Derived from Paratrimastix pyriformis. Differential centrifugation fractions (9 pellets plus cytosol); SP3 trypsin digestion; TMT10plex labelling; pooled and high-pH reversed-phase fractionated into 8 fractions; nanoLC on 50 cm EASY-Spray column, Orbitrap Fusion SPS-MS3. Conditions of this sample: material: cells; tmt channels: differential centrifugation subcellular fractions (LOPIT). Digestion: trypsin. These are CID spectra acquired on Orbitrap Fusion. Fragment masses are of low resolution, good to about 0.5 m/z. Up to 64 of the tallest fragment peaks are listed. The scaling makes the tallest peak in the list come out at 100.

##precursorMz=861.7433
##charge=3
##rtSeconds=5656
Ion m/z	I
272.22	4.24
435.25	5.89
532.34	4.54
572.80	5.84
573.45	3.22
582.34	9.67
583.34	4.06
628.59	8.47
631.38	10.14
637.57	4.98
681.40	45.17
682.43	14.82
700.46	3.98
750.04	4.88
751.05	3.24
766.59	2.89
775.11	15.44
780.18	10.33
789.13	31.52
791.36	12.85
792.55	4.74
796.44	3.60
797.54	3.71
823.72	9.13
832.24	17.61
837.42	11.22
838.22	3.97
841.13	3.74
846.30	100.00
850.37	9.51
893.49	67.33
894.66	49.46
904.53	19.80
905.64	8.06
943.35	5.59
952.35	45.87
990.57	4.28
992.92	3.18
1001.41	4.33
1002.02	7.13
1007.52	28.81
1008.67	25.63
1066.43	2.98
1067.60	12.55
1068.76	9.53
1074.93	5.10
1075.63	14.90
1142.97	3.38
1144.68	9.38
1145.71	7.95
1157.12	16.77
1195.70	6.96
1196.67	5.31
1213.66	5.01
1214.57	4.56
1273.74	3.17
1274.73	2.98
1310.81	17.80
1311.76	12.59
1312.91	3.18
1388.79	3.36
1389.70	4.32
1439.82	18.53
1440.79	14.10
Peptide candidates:
  [TMT6plex]-TNSVC[Carbamidomethyl]LYQDEHNPDVFYPR, 0.99
Mass error: +0.7 ppm | Explained intensity: 67% | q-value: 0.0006 | Protein: 4-alpha-glucanotransferase (PAPYR_1866, A0ABQ8UTR8) | Location: 755-773 | Organism: Paratrimastix pyriformis | Neutral mass: 2582.208 Da | Peptide ends: one end was not made by the enzyme | Order not shown by the fragments: T1-S3, P18-R19
Peak identities: 272.22 is y2, 435.25 is y3, 582.34 is y4, 681.40 is y5, 796.44 is y6, 893.49 is y7, 1007.52 is y8, 1144.68 is y9, 572.80 is y9^2, 1273.74 is y10, 637.57 is y10^2, 1388.79 is y11, 532.34 is b3, 631.38 is b4, 791.36 is b5, 904.53 is b6, 1067.60 is b7, 1195.70 is b8, 1439.82 is b10, 789.13 is b11^2, 846.30 is b12^2, 952.35 is b14^2, 1001.41 is b15^2, 1074.93 is b16^2, 990.57 is y8-17, 750.04 is y12-18^2, 780.18 is b11-18^2, 583.34 is y4 M+1, 682.43 is y5 M+1, 792.55 is b5 M+1, 905.64 is b6 M+1, 1068.76 is b7 M+1, 1145.71 is y9 M+1, 1196.67 is b8 M+1, 1274.73 is y10 M+1, 1440.79 is b10 M+1